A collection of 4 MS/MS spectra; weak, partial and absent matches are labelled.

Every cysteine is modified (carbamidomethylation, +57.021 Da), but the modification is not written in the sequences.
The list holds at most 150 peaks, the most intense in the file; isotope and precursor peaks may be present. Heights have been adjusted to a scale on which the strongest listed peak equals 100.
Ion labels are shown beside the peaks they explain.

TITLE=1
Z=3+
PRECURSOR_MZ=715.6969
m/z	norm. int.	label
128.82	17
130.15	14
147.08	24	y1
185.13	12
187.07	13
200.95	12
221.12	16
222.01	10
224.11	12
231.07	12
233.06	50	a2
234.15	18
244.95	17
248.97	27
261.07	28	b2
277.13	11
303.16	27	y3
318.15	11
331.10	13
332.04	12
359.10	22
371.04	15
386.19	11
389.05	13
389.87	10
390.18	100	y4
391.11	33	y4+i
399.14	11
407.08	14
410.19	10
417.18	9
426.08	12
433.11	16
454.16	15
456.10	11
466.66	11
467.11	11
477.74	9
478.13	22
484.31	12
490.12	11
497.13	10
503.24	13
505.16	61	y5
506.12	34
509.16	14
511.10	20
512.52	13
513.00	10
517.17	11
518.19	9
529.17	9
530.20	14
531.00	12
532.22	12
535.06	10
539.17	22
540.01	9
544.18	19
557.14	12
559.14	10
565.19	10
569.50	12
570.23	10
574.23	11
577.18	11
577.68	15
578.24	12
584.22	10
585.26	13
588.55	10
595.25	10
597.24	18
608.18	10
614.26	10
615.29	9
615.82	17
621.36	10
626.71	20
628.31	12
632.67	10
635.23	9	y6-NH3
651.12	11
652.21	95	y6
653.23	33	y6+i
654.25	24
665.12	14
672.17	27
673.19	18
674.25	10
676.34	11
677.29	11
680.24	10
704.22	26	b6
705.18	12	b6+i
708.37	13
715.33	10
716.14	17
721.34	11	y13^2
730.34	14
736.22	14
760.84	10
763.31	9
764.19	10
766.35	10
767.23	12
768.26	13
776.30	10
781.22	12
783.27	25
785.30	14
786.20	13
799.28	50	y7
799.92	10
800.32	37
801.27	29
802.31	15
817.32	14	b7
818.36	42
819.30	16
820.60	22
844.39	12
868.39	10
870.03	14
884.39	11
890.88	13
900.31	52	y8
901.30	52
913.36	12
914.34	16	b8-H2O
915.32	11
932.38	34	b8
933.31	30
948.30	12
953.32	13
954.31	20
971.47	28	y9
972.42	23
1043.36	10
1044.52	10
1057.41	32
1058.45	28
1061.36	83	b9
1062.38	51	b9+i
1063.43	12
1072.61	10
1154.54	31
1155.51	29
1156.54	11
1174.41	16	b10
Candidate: FLEKGEIDELATFFN(deam)SGVK - strong
PTMs: deamidation on N15 | Calculated mass: 2144.0678 Da | Bonds covered: 13 of 18

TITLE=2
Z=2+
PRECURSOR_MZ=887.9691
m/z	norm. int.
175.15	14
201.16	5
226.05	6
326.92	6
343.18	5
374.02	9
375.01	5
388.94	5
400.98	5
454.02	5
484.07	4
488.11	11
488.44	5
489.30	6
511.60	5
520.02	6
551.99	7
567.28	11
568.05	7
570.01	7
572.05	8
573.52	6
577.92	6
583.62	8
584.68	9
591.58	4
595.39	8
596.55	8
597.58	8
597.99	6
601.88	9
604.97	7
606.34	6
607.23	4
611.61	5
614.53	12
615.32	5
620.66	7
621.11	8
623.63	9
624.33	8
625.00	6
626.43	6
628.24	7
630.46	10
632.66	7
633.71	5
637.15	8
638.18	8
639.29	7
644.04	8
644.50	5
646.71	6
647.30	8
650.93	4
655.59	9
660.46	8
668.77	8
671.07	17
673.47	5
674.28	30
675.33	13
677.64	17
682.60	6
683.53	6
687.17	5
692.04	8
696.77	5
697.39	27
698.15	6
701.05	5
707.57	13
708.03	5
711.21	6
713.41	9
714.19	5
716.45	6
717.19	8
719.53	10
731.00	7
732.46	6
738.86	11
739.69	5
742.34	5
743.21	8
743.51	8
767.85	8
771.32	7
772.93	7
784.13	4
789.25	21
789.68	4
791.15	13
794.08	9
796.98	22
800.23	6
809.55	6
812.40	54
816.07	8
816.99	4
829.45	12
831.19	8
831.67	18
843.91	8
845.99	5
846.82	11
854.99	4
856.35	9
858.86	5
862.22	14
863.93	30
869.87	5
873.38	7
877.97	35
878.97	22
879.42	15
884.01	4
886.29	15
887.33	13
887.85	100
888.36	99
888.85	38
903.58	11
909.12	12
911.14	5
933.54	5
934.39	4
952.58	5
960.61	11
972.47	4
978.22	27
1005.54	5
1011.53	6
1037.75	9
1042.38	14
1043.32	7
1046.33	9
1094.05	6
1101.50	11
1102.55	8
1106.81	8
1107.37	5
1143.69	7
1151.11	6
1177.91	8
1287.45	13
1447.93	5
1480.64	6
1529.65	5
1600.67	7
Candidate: not identified

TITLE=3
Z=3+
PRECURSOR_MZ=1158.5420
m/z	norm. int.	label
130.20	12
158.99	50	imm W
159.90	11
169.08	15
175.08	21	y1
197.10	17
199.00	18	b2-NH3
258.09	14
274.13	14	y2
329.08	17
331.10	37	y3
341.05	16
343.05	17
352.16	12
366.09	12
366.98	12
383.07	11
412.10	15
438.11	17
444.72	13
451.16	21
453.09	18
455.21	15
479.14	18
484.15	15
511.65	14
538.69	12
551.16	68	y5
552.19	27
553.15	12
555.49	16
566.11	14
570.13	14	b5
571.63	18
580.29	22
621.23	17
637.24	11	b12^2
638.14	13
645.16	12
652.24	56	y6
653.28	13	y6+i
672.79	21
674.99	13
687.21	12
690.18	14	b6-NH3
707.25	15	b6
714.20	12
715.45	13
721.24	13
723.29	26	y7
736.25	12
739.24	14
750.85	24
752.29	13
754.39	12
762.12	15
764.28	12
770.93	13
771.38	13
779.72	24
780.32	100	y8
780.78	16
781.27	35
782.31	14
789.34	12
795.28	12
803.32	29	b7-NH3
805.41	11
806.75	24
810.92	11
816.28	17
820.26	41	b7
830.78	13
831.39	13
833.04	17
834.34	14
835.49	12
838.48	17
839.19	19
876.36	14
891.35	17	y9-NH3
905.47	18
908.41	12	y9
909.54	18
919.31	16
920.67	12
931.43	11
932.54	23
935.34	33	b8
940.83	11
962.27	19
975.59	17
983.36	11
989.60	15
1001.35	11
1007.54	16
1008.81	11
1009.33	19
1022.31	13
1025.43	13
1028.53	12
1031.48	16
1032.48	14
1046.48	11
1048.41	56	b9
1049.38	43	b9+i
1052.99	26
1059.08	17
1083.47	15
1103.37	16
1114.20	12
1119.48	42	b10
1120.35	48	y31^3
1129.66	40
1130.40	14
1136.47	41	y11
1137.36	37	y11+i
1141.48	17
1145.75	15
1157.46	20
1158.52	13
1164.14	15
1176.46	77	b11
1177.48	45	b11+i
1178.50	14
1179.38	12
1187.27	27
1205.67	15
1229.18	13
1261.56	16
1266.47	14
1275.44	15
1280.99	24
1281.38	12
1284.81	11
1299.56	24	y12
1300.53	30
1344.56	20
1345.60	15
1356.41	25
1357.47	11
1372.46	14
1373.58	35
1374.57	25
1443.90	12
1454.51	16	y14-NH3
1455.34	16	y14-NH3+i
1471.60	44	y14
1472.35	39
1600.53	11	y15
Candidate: NTPWAHLDIAGPVWVDTEN(deam)GYNNQGATGYGVR - moderate; NTPWAHLDIAGPVWVDTENGYNNQ(deam)GATGYGVR - very weak
The fragments leave the site open.

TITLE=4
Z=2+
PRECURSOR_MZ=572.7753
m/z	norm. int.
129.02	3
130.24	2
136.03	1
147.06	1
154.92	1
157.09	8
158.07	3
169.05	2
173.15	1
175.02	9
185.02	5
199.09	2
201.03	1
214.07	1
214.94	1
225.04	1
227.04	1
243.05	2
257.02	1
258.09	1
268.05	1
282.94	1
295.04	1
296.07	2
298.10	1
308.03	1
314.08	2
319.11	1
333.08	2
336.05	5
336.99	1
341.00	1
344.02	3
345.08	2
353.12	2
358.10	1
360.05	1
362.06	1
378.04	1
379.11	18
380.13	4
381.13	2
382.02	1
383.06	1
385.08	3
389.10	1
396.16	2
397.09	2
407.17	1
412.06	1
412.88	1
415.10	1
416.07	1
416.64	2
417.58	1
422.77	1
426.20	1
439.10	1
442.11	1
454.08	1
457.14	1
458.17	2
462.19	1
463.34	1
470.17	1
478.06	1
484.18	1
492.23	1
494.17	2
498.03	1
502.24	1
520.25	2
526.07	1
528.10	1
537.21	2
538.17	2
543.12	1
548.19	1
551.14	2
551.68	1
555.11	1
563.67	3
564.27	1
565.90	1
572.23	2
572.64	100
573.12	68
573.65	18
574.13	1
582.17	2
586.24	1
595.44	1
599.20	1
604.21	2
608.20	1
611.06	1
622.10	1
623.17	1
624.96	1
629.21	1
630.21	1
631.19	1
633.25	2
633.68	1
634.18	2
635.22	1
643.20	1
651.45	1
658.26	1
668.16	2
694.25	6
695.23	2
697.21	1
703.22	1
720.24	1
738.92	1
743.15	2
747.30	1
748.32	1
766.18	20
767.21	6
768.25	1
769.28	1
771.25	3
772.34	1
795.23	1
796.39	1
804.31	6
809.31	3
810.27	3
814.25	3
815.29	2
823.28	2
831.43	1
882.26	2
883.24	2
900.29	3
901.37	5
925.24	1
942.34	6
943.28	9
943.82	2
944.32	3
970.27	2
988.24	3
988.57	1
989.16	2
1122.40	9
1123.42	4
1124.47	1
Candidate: no peptide assigned

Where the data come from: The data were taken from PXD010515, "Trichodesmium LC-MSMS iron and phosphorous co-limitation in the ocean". Taxonomy: Trichodesmium erythraeum IMS101. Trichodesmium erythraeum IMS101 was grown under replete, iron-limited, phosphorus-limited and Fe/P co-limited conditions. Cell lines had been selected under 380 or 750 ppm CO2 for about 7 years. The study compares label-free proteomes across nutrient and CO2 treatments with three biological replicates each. The sample: strain: IMS101. Digest: trypsin. What were the spectra measured on? Orbitrap Fusion. The fragment scans are low resolution (about ±0.5 m/z).